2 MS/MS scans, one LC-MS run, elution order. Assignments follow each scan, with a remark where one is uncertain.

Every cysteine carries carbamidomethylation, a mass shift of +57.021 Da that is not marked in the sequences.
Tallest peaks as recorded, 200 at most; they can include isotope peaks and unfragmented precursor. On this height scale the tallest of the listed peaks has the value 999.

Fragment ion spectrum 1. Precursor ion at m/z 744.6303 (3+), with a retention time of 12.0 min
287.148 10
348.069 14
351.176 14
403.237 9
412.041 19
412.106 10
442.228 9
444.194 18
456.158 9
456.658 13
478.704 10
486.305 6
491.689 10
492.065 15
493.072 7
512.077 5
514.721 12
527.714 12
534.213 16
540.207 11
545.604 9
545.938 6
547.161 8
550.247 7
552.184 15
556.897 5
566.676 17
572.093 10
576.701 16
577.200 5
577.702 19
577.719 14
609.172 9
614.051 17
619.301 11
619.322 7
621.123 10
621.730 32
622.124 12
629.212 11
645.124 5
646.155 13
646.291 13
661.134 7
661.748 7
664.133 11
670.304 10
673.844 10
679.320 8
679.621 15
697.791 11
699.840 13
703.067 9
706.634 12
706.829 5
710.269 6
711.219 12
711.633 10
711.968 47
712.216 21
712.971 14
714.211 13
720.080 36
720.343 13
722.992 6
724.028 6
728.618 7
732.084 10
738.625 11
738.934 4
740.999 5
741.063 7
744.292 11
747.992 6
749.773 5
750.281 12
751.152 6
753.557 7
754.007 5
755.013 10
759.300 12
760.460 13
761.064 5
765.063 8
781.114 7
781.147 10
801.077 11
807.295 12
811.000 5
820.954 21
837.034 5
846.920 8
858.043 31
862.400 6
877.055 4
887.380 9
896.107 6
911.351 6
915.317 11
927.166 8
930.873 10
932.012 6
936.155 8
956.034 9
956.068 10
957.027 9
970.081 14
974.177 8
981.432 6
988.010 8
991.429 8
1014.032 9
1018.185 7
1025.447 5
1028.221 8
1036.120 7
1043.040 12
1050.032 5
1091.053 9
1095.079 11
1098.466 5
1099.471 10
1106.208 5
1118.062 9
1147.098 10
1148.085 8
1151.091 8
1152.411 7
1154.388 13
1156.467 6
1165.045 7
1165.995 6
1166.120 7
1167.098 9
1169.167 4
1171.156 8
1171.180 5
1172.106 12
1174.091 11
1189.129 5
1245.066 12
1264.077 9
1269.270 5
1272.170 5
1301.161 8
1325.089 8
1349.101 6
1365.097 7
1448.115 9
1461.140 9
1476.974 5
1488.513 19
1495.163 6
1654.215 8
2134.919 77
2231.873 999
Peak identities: 403.237 is y3 +EVR | 619.301 is y5 +SE | 862.400 is y7 +QD | 991.429 is y8 +E | 351.176 is b6^2 | 749.773 is b12^2 | 807.295 is b13^2 +D | 915.317 is b15^2 +SE | 911.351 is y16-98^2 | 514.721 is b9-98^2 | 930.873 is b16-98^2 | 711.968 is parent-98^3 | 738.625 is parent-18^3 | 2231.873 is parent
Top hit: RRGDSES[Phospho]EEDEQDSEEVR, 55% or RRGDS[Phospho]ESEEDEQDSEEVR, 30%
Same sequence; the site is what is uncertain.

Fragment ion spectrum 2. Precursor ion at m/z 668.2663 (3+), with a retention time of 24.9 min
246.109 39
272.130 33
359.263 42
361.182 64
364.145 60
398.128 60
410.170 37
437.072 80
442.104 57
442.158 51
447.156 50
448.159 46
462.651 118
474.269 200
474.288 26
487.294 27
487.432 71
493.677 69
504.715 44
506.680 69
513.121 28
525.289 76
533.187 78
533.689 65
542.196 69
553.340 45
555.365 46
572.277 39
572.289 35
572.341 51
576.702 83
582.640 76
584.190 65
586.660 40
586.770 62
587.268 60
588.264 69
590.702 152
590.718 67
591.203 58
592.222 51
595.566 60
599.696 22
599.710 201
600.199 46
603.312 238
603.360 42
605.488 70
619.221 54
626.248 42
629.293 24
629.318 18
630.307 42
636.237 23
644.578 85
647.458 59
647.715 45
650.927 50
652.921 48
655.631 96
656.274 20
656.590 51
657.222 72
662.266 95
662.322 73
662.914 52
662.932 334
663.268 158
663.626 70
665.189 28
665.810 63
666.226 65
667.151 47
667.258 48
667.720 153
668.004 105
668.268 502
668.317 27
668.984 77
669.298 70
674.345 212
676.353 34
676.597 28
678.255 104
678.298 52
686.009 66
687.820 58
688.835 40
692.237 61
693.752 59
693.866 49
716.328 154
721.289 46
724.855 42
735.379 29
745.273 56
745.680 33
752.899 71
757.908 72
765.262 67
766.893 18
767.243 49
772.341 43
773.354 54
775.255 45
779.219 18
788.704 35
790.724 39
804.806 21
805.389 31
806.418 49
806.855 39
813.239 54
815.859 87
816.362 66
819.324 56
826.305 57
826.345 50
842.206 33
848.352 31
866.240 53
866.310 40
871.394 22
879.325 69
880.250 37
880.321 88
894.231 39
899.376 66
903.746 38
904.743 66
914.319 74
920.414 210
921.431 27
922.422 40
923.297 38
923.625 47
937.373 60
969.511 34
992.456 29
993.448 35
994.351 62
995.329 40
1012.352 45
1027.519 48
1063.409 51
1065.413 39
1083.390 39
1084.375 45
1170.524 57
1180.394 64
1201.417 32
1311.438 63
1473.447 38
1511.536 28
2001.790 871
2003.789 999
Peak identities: 361.182 is y3 +DAR | 474.269 is y4 +I | 603.312 is y5 +E | 674.345 is y6 +A | 805.389 is y7 +M | 920.414 is y8 +D | 772.341 is y14^2 | 815.859 is y15^2 +S | 937.373 is y16^2 +Y[Phospho] | 813.239 is b6 | 1012.352 is b8 +QA | 506.680 is b8^2 | 1083.390 is b9 +A | 542.196 is b9^2 | 599.710 is b10^2 +D | 765.262 is b13^2 +MAE | 879.325 is b15^2 +ID | 586.770 is y11-18^2 | 806.855 is y15-18^2 | 442.104 is b3-18 | 398.128 is b6-18^2 | 923.297 is b7-18 | 462.651 is b7-17^2 | 995.329 is b8-17 | 533.187 is b9-18^2 | 1180.394 is b10-18 | 590.702 is b10-18^2 | 1311.438 is b11-18 | 692.237 is b12-17^2 | 1511.536 is b13-18 | 662.266 is parent-18^3 | 668.268 is parent^3 | 447.156 is int(DMAE) | 533.689 is b9-18^2 13C | 587.268 is y11-18^2 13C | 591.203 is b10-18^2 13C | 816.362 is y15^2 13C
Top hit: EY[Phospho]SSEHQAADMAEIDAR, 99%

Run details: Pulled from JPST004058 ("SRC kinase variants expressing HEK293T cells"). This sample is of Homo sapiens origin. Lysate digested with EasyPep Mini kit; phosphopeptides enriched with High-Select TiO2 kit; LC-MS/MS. The sample: strain: HEK293T; material: cell lysate; extract: TiO2 phosphopeptide enrichment. Proteolysis was carried out with trypsin.